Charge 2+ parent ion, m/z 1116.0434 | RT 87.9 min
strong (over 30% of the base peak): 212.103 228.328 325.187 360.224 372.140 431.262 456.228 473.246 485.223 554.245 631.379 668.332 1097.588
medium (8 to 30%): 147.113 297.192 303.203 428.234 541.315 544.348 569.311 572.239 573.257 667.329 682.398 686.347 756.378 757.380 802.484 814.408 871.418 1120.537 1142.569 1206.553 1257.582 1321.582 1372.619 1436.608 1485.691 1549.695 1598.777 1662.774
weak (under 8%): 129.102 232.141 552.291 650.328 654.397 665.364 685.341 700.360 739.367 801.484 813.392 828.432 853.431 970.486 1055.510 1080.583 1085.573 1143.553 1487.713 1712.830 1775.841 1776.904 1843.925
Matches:
1. PNIMLLLDDSGSM(+15.99)GAQVPGSGR (firm)
Modified residues: oxidation on M13
Chemical formula: C92H155N27O33S2
Theoretical neutral mass: 2230.0722 Da
Intensity explained: 37%
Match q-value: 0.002
Source protein: PilC1 (pilC1, B6SE66)
Protein positions: 83-104
Fragment assignments: 232.141 = y2, 473.246 = y5, 828.432 = y9, 1206.553 = y13, 1321.582 = y14, 1436.608 = y15, 1549.695 = y16, 1662.774 = y17, 212.103 = b2, 325.187 = b3, 456.228 = b4, 569.311 = b5, 682.398 = b6, 1257.582 = y14-CH4SO, 1485.691 = y16-CH4SO, 1598.777 = y17-CH4SO, 552.291 = b5-NH3, 665.364 = b6-NH3, 297.192 = a3, 428.234 = a4, 541.315 = a5, 654.397 = a6

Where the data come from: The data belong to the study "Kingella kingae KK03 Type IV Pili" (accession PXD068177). Origin (species): Kingella kingae PYKK081. Pili sheared from plate-grown bacteria, ultracentrifuged and ammonium sulfate precipitated; PreOmics iST in-solution LysC/trypsin digestion; nano UPLC on Orbitrap Exploris 480, data-dependent acquisition; MaxQuant search. Experimental condition: strain: KK03; genotype: wild type; material: purified type IV pili; medium: chocolate agar. Protease for the digest: trypsin. What were the spectra measured on? Orbitrap Exploris 480.